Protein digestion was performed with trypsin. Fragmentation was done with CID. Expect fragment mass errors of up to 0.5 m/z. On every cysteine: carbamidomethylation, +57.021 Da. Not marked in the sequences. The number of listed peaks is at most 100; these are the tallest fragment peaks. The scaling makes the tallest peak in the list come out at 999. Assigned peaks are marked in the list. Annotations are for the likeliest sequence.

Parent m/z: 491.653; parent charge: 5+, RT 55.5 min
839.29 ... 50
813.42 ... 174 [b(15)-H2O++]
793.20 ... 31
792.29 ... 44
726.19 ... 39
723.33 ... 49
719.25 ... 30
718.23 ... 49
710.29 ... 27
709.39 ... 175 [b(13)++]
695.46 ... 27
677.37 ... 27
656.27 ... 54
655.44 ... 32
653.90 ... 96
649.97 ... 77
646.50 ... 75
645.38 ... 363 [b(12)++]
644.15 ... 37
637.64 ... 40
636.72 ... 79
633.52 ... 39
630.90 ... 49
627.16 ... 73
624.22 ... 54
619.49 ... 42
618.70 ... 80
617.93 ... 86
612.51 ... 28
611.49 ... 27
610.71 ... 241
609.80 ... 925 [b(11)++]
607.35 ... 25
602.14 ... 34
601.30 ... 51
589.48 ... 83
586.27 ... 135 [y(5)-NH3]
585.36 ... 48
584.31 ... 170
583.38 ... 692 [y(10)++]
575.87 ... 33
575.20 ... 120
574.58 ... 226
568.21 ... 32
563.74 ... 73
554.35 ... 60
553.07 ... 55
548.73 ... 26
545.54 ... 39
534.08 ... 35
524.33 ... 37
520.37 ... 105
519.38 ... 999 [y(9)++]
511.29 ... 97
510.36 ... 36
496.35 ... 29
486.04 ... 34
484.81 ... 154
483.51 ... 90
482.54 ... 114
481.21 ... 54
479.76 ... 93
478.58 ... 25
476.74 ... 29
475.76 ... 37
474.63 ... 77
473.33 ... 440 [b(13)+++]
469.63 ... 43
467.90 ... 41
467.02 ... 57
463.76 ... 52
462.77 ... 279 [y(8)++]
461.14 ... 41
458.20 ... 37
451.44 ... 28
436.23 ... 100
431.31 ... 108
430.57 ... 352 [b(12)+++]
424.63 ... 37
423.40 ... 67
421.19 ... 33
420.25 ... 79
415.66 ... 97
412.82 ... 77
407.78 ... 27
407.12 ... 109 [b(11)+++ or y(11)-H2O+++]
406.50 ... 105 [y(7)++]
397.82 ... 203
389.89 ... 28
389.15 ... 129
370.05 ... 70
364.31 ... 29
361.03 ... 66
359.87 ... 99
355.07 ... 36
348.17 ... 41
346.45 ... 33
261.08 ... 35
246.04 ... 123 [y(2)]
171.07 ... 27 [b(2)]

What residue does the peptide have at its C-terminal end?
Arginine (R)

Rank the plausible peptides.
  VAHALCSHVDQAQLLHALEDAR (prob. 98%)

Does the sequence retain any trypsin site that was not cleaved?
Count: 0.